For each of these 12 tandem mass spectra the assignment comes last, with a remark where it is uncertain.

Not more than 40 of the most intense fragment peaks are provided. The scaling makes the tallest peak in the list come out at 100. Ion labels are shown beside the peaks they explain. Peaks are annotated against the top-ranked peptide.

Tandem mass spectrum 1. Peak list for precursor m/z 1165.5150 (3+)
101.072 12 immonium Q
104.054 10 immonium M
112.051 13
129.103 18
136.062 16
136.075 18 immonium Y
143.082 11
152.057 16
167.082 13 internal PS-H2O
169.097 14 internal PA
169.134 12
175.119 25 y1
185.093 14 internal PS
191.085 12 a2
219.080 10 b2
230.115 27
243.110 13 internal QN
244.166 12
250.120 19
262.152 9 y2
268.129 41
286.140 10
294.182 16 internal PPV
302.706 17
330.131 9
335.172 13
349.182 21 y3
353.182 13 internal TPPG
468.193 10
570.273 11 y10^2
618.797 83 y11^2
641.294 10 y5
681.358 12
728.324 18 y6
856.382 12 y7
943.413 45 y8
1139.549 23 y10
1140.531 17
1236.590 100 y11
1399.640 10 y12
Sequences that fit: {"SMPST(ph)PATTPPGSTIQSMQNYPPVSQSYESSR picked at isotope +1": "40%", "SMPSTPATT(ph)PPGSTIQSMQNYPPVSQSYESSR picked at isotope +1": "20%", "SMPS(ph)TPATTPPGSTIQSMQNYPPVSQSYESSR picked at isotope +1": "15%", "SMPSTPAT(ph)TPPGSTIQSMQNYPPVSQSYESSR picked at isotope +1": "5%"}
Too few site-determining ions to place the modification firmly.
Precursor neutral mass: 3493.523 Da (M+1 peak)

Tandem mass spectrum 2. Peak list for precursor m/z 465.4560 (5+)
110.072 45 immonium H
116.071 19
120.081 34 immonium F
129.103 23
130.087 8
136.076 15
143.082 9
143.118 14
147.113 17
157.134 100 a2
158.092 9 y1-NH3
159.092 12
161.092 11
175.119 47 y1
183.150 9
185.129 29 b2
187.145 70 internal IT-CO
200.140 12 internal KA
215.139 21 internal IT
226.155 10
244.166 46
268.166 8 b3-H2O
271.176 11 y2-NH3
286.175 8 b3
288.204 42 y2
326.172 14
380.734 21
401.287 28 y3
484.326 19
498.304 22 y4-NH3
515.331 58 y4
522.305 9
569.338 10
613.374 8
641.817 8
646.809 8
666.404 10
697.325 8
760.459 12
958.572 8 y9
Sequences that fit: {"AITLFTEHDKAHSGSLVNILR picked at isotope +1": "90%"}
Protein match: ATP-dependent RNA helicase dbp-3 (dbp-3, Q7S5R1); Precursor neutral mass: 2322.244 Da (M+1 peak)

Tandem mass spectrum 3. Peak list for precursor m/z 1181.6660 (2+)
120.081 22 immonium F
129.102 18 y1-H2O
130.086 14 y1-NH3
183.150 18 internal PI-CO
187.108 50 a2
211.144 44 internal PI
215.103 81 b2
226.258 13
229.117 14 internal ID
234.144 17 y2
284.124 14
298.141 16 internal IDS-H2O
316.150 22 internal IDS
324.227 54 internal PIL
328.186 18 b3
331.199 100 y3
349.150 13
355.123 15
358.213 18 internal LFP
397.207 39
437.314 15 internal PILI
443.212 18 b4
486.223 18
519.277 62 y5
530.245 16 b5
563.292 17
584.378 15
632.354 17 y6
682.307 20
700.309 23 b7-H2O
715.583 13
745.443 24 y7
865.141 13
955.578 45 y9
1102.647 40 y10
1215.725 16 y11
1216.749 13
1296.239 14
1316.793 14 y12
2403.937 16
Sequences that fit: {"DVIDSTSLLTTLFPILISTPSK picked at isotope +1": "99%"}
Protein match: Protein SDA1 (NCU09488, Q7SBZ5); Precursor neutral mass: 2361.317 Da (M+1 peak)

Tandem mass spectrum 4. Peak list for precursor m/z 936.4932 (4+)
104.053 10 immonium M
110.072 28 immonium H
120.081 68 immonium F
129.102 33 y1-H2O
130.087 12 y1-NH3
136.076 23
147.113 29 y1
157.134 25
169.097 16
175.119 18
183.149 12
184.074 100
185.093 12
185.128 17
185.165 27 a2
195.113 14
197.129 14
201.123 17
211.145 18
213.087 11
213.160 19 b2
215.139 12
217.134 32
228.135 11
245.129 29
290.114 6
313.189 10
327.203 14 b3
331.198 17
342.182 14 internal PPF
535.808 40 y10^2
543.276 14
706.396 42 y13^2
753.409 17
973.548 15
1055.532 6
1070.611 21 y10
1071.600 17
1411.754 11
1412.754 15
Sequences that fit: {"VLNVSEPHFIDAFLMTGTPFLPPFPPLTDSTLVK picked at isotope +2": "55%"}
Precursor neutral mass: 3741.944 Da (M+2 peak)

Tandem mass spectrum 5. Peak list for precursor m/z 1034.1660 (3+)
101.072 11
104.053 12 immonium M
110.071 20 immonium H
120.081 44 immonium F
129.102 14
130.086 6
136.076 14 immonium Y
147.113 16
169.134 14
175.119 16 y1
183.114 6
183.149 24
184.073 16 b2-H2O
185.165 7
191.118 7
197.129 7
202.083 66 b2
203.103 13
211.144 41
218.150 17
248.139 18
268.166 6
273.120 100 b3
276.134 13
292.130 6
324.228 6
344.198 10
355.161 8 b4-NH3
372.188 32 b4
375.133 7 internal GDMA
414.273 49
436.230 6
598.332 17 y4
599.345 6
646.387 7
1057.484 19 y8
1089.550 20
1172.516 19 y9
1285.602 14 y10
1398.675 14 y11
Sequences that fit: {"SNAVIALGDMAVC(cam)FNHLIDENTDFLYR picked at isotope +2": "85%"}
Protein match: Condensin complex subunit 1 (NCU09297, Q7S1I4); Precursor neutral mass: 3099.476 Da (M+2 peak)

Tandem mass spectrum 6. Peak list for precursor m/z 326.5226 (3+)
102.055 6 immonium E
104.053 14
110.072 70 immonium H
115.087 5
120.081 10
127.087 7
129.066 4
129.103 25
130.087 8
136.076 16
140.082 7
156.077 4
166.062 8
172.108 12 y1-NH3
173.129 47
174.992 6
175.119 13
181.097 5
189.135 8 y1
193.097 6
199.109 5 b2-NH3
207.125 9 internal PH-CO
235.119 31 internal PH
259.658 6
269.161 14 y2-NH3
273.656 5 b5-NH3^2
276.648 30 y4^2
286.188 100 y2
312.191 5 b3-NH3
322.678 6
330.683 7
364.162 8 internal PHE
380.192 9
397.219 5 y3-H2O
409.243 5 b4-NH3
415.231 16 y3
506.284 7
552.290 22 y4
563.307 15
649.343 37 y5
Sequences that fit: {"KSIPHEPR(me)": "90%"}
Protein match: 60S ribosomal protein L25 (NCU06226, Q7SBS9); Precursor neutral mass: 976.546 Da

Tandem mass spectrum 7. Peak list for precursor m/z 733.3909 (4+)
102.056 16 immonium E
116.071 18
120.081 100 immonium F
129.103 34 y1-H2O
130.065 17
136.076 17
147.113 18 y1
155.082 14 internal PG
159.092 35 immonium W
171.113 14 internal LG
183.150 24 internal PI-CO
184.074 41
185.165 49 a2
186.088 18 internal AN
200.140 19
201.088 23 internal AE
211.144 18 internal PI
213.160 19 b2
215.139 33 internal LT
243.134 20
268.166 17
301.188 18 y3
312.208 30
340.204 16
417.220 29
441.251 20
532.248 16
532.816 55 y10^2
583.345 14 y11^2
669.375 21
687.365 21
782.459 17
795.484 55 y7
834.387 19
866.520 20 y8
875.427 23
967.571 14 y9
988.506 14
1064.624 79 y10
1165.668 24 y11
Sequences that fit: {"VLGFSDEWFAEAANLLTPTAPIRQPGK picked at isotope +2": "85%"}
Protein match: Allantoicase (alc-1, P18407); Precursor neutral mass: 2929.534 Da (M+2 peak)

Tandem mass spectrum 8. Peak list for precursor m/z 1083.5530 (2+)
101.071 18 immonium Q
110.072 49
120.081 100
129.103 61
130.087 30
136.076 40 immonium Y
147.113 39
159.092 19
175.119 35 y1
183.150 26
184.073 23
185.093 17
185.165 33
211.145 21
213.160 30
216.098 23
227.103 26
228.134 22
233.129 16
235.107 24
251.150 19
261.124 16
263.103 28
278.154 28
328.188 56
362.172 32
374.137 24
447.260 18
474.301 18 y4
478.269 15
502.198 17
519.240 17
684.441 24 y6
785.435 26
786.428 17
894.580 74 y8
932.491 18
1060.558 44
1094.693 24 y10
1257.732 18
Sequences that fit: {"STPEMQSM(ox)YSLPLPISVIR picked at isotope +1": "70%", "STPEM(ox)QSMYSLPLPISVIR picked at isotope +1": "10%"}
Too few site-determining ions to place the modification firmly.
Precursor neutral mass: 2165.091 Da (M+1 peak)

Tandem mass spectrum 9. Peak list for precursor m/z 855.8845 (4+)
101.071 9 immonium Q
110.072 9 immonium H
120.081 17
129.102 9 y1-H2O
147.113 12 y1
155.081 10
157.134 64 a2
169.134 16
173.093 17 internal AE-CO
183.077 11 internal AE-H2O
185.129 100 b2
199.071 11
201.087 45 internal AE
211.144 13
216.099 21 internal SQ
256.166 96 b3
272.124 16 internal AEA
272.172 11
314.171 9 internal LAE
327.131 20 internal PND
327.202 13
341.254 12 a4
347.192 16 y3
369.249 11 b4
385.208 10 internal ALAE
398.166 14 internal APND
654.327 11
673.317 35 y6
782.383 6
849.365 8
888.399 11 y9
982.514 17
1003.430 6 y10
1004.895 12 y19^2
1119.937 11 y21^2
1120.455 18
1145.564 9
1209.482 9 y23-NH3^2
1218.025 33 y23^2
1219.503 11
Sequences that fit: {"ALALAEAESQPVTESEAAHDEHEDSGAPNDAEK picked at isotope +2": "85%"}
Protein match: Uncharacterized protein (NCU01283, V5IMD1); Precursor neutral mass: 3419.509 Da (M+2 peak)

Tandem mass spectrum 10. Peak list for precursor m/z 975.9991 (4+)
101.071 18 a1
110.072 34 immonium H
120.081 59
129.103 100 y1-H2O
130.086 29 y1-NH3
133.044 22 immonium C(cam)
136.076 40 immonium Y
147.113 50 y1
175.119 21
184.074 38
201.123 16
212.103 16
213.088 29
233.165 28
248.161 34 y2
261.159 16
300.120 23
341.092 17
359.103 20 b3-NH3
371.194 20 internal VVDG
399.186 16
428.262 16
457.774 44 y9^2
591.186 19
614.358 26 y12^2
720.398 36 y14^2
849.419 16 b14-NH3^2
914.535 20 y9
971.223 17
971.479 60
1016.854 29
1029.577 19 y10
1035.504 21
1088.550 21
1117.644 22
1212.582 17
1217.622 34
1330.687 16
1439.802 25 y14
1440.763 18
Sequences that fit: {"QSC(cam)YSLIHEVLDRLEIESASEPDVVDGRPTLAATK picked at isotope +2": "55%"}
Precursor neutral mass: 3899.967 Da (M+2 peak)

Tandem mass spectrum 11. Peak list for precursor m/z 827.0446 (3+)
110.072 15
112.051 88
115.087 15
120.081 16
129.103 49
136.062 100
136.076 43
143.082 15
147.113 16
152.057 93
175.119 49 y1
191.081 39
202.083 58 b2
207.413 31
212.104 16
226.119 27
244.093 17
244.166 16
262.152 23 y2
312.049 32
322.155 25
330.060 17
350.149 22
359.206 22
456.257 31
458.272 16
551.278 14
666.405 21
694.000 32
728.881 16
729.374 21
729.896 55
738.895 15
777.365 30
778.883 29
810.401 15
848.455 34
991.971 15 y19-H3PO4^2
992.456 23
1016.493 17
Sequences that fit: {"SNVPPSSSGSMSPQS(ph)PIRPNESR picked at isotope +1": "20%", "SNVPPSSSGSMS(ph)PQSPIRPNESR picked at isotope +1": "10%"}
Too few site-determining ions to place the modification firmly.
Precursor neutral mass: 2478.112 Da (M+1 peak)

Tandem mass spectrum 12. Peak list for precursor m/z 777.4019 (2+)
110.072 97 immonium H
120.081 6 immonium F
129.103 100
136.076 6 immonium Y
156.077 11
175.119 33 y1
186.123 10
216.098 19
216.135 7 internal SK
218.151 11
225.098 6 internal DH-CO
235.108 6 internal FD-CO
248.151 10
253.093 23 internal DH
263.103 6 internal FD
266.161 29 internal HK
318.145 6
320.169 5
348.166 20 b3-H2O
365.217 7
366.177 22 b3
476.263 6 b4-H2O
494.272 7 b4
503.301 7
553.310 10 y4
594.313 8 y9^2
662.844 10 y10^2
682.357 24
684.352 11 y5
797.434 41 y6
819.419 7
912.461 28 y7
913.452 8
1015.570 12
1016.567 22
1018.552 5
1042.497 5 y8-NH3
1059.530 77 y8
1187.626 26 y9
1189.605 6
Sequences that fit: {"LDHKFDLMYSKR picked at isotope +1": "99%"}
Protein match: Tubulin alpha-A chain (tba-1, P38668); Precursor neutral mass: 1552.789 Da (M+1 peak)

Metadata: The sample is from Neurospora crassa. Proteins were cut into peptides with trypsin. MS instrument: Q Exactive.